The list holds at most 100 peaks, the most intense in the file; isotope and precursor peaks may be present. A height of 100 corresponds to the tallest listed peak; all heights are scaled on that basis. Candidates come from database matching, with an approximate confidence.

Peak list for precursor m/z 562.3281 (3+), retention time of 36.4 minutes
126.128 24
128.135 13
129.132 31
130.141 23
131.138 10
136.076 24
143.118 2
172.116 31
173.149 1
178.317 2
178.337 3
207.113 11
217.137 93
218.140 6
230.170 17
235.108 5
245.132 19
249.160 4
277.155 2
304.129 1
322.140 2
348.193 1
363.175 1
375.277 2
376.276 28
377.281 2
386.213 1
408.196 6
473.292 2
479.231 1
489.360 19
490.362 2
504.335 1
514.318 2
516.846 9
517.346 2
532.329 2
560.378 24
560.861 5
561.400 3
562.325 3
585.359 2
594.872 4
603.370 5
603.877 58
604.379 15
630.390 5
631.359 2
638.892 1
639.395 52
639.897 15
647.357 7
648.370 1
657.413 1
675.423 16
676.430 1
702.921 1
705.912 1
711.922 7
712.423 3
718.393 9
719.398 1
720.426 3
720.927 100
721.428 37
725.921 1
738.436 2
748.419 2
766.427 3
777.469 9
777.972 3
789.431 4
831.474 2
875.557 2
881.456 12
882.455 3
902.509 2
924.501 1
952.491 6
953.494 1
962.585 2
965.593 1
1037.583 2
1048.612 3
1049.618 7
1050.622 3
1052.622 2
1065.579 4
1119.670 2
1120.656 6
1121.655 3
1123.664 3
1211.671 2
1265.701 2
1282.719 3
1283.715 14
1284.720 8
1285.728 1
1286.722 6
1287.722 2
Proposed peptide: MIYASSK[TMT6plex]DAIK[TMT6plex]
Confidence in the match: firm, 99%
Mods: a TMT 6/10/11-plex tag on K7 and a TMT 6/10/11-plex tag on K11 | Formula: C70[13C]8H131N15[15N]2O21S | Calculated monoisotopic mass: 1683.9635 Da | Precursor error: -0.6 ppm | Matched intensity: 77% | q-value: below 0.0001 | Residues the ladder does not order: D8-A9
Assignments: 720.927 y9^2 | 217.137 a2 | 603.877 y7^2 | 639.395 y8^2 | 721.428 y9^2+i | 129.132 reporter ion | 376.276 y1 | 136.076 Imm-Y | 126.128 reporter ion | 130.141 reporter ion | 489.360 y2 | 245.132 b2 | 230.170 tag ion | 675.423 y4 | 604.379 y7^2+i | 639.897 y8^2+i | 128.135 reporter ion | 207.113 internal YA-CO | 131.138 reporter ion | 516.846 y5^2 | 777.469 y10^2 | 711.922 y9-H2O^2 | 647.357 internal SSK[TMT6plex]D | 408.196 b3 | 218.140 a2+i | 235.108 internal YA | 603.370 internal ASSK[TMT6plex] | 630.390 y8-H2O^2 | 249.160 internal IY-CO | 594.872 y7-H2O^2 | 777.972 y10^2+i | 562.325 precursor^3 | 712.423 y9-H2O^2+i | 514.318 internal SSK[TMT6plex]-H2O | 277.155 internal IY | 377.281 y1+i | 631.359 internal SK[TMT6plex]DA | 532.329 internal SSK[TMT6plex] | 322.140 internal YAS | 490.362 y2+i | 517.346 y5^2+i | 473.292 internal K[TMT6plex]D | 676.430 y4+i | 348.193 internal IYA | 479.231 b4 | 304.129 internal YAS-H2O | 657.413 y4-H2O

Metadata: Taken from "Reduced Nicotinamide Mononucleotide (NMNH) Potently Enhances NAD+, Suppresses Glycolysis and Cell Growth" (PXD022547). Taxon: Homo sapiens. Proteins extracted in 8 M urea, reduced, alkylated, trypsin digested 14 h, TMT sixplex labelled, pooled, desalted, HPLC fractionated; nano-LC-MS/MS on Orbitrap Fusion Lumos in data-dependent acquisition. The peptides result from digestion with trypsin. Spectra from Orbitrap Fusion Lumos, fragmentation method HCD.